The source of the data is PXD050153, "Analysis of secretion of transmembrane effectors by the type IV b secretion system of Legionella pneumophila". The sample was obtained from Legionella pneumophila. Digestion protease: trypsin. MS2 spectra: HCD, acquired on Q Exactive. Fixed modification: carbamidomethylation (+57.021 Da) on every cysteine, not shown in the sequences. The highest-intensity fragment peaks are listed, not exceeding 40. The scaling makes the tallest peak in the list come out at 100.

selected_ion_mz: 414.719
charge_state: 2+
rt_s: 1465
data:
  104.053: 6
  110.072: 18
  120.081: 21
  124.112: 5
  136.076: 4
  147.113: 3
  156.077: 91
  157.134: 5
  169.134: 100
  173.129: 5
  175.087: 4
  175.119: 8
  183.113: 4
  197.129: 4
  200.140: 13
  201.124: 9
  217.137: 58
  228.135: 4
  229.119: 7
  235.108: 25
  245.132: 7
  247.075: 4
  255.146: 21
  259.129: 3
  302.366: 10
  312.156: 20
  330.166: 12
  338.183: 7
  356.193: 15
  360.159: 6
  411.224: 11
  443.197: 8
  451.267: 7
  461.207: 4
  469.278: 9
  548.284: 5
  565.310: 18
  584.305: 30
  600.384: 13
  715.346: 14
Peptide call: LMDITVH
Chance of being right: 99%
Mods: none | Formula: C36H61N9O11S | Matched intensity: 57% | Cleavages seen: 6 of 6 | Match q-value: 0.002 | Protein: Zinc metalloprotease (rseP, A0AAN5PJN1) | Residues: 305-311 | Protein's organism: Legionella pneumophila | Neutral mass: 827.423 Da | Cleavage: one end was not made by the enzyme | Residues the ladder does not order: none
Ions assigned: immonium M = 104.053, immonium H = 110.072, y1+ = 156.077, int TV-CO = 173.129, int TV-H2O = 183.113, int TV = 201.124, a2+ = 217.137, int DI = 229.119, b2+ = 245.132, int MD = 247.075, y2+ = 255.146, int DIT-H2O = 312.156, int DIT = 330.166, y3-H2O+ = 338.183, y3+ = 356.193, b3+ = 360.159, y4-H2O+ = 451.267, int MDIT = 461.207, y4+ = 469.278, y5+ = 584.305, y6+ = 715.346